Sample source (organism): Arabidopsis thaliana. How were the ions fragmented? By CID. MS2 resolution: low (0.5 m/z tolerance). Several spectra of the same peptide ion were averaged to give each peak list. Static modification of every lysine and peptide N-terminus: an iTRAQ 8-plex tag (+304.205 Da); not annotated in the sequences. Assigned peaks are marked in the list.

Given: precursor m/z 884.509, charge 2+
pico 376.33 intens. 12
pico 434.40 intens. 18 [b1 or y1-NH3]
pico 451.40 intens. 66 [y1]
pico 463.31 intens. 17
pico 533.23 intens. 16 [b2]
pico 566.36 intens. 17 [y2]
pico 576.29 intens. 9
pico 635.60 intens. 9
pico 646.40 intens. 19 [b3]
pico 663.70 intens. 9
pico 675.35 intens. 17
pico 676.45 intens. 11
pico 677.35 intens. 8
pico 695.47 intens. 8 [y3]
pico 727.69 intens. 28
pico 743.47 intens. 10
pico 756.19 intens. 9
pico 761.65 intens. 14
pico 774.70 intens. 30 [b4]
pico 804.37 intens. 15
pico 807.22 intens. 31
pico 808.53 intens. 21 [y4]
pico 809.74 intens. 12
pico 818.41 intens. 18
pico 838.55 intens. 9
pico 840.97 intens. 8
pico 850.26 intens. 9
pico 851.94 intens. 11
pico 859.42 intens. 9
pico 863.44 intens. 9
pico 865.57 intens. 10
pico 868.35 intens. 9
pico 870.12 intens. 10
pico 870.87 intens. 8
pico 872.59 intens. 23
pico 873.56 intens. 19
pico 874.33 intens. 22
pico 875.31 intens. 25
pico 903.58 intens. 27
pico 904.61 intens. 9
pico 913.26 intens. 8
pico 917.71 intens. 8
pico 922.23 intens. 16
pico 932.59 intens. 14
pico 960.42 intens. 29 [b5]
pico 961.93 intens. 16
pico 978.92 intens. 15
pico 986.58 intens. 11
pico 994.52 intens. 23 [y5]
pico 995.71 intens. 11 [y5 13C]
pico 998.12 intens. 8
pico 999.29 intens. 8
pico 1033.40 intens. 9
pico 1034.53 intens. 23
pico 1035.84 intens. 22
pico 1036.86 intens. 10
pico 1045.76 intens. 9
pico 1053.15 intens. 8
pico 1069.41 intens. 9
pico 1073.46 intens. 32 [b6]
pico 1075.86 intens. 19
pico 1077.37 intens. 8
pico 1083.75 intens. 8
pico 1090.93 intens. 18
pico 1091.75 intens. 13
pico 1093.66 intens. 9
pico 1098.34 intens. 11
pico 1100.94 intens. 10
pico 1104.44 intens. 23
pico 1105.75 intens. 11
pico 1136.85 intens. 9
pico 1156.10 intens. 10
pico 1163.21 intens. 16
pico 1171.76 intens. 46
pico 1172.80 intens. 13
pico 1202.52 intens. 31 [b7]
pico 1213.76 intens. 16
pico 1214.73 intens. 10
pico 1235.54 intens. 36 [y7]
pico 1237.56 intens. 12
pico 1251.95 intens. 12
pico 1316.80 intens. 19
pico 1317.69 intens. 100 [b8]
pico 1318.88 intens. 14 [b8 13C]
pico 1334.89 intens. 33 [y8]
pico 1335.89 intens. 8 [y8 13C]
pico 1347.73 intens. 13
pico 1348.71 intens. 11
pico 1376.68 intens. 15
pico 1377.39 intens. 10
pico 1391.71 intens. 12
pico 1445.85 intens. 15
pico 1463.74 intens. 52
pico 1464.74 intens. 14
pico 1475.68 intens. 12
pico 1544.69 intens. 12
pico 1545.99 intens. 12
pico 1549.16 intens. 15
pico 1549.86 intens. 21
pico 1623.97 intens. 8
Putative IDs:
1. EVLQWLEDK, 0.99
Protein match: Ubiquitin-activating enzyme E1 1 (UBA1, P93028); Protein positions: 999-1007; Species: Arabidopsis thaliana; Residues whose order the peaks leave open: none